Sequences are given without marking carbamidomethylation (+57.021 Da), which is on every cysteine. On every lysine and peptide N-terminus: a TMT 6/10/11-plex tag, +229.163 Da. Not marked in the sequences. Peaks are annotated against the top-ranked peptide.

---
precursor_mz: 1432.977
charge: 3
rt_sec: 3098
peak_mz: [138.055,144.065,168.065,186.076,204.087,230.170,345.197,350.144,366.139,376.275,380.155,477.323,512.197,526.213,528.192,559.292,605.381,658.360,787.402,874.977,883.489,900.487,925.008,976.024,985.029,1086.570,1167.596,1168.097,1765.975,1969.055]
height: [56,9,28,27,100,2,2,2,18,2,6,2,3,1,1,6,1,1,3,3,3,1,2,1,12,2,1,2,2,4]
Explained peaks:
mz,ion
376.275,y1 +K
477.323,y2 +T
605.381,y3 +Q
345.197,b1 +D
559.292,b3 +VD
658.360,b4 +V
787.402,b5 +E
900.487,b6 +L
138.055,ox HexNAc fragment
144.065,ox HexNAc fragment
168.065,ox HexNAc-2H2O
186.076,ox HexNAc-H2O
204.087,ox HexNAc
366.139,ox HexHexNAc
512.197,ox HexHexNAcFuc
528.192,ox Hex2HexNAc
883.489,Y0²⁺
985.029,Y1²⁺
1086.570,Y2²⁺
1167.596,Y3²⁺
1765.975,Y0
1969.055,Y1
230.170,intact tag
1168.097,Y3²⁺ iso1
Proposed sequence: DVDVELFNQTK plus an N-glycan near 2530 Da; its composition is open, taking the precursor as the M+1 isotope peak, probability 0.90
Measured neutral mass: 4295.909 Da

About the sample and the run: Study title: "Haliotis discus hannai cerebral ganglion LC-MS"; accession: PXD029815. The sample was obtained from Haliotis discus hannai. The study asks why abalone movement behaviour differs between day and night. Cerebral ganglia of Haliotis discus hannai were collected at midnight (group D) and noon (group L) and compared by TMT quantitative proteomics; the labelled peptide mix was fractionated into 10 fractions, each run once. The sample: run type: fraction series; material: cerebral ganglion; time of day: 00:00 (group D) and 12:00 (group L) mixed in TMT set. Proteolysis was carried out with trypsin. MS2 spectra: HCD, acquired on LTQ FT.